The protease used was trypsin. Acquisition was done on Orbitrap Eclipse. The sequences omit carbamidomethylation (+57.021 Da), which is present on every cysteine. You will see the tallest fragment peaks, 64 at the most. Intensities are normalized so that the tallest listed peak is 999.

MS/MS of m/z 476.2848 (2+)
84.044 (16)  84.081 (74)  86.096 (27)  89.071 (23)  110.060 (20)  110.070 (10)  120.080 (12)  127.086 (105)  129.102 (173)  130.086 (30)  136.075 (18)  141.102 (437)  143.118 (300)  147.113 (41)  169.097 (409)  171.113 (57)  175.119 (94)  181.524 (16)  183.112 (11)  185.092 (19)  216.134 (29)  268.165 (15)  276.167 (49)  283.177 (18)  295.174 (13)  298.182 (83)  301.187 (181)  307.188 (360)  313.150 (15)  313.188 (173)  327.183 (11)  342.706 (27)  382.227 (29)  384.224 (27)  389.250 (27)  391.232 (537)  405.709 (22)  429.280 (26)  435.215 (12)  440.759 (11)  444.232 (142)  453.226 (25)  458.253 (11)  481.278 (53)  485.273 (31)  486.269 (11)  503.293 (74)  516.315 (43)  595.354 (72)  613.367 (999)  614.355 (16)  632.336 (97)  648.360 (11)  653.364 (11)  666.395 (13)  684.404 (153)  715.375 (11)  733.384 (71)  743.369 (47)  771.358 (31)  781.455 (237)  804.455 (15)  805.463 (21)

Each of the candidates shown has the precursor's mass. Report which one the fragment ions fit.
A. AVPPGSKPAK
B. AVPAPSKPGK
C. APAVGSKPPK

Candidate B, AVPAPSKPGK. Count the b and y ions that match: 9 for A, 13 for B and 6 for C.

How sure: confident, 99%
Labelled peaks: 84.08 K-NH3 immonium; 129.10 y1-H2O; 130.09 y1-NH3; 141.10 internal PA-CO; 143.12 a2; 147.11 y1; 169.10 internal PA; 171.11 b2; 185.09 internal PS; 216.13 internal SK; 268.17 b3; 283.18 y3-H2O; 295.17 internal PSK-H2O; 298.18 y6-H2O++; 301.19 y3; 307.19 y6++; 313.19 internal PSK; 342.71 y7++; 382.23 y8-H2O++; 384.22 internal APSK; 391.23 y8++; 429.28 y4; 481.28 internal PAPSK; 516.32 y5; 595.35 y6-H2O; 613.37 y6; 666.40 y7-H2O; 684.40 y7; 781.46 y8; 805.46 b9